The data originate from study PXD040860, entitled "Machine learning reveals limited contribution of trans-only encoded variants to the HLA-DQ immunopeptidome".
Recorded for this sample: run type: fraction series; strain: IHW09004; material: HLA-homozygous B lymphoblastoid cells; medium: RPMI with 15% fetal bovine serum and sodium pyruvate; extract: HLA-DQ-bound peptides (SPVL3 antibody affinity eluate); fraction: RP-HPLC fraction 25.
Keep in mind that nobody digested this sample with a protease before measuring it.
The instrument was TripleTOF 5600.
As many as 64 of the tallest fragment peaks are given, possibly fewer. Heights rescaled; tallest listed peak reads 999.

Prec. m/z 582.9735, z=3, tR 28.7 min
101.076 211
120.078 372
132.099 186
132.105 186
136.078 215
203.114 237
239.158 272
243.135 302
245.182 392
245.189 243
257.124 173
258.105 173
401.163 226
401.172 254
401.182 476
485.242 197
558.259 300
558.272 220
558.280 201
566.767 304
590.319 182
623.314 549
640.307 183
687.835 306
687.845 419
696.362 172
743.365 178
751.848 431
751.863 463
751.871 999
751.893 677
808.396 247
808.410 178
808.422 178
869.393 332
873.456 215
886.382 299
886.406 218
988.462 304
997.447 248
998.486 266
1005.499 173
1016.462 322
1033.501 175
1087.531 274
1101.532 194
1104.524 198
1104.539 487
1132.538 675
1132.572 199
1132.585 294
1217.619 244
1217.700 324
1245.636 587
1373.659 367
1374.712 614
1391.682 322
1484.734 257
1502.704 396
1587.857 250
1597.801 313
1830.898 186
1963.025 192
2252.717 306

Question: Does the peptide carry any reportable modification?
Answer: No reportable modification.

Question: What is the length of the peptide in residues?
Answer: 14 amino acid residues.

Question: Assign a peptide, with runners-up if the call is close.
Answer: RDEKENNFVLEQLL
Certainty: 0.99

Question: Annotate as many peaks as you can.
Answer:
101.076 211 unassigned
120.078 372 Imm-F
132.099 186 y1
132.105 186 unassigned
136.078 215 unassigned
203.114 237 unassigned
239.158 272 unassigned
243.135 302 internal LE
245.182 392 unassigned
245.189 243 y2
257.124 173 unassigned
258.105 173 internal EQ
401.163 226 unassigned
401.172 254 unassigned
401.182 476 b3
485.242 197 y4-NH3
558.259 300 b9-NH3(2+)
558.272 220 unassigned
558.280 201 unassigned
566.767 304 b9(2+)
590.319 182 unassigned
623.314 549 b10(2+)
640.307 183 b5-H2O
687.835 306 b11(2+)
687.845 419 unassigned
696.362 172 unassigned
743.365 178 b12-NH3(2+)
751.848 431 unassigned
751.863 463 b12(2+)
751.871 999 unassigned
751.893 677 unassigned
808.396 247 unassigned
808.410 178 b13(2+)
808.422 178 unassigned
869.393 332 b7-NH3
873.456 215 unassigned
886.382 299 unassigned
886.406 218 b7
988.462 304 unassigned
997.447 248 unassigned
998.486 266 unassigned
1005.499 173 unassigned
1016.462 322 b8-NH3
1033.501 175 b8
1087.531 274 unassigned
1101.532 194 unassigned
1104.524 198 unassigned
1104.539 487 a9
1132.538 675 b9
1132.572 199 unassigned
1132.585 294 unassigned
1217.619 244 a10
1217.700 324 unassigned
1245.636 587 b10
1373.659 367 unassigned
1374.712 614 b11
1391.682 322 unassigned
1484.734 257 b12-H2O
1502.704 396 b12
1587.857 250 unassigned
1597.801 313 b13-H2O
1830.898 186 unassigned
1963.025 192 unassigned
2252.717 306 unassigned

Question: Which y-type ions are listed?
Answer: y1 and y2.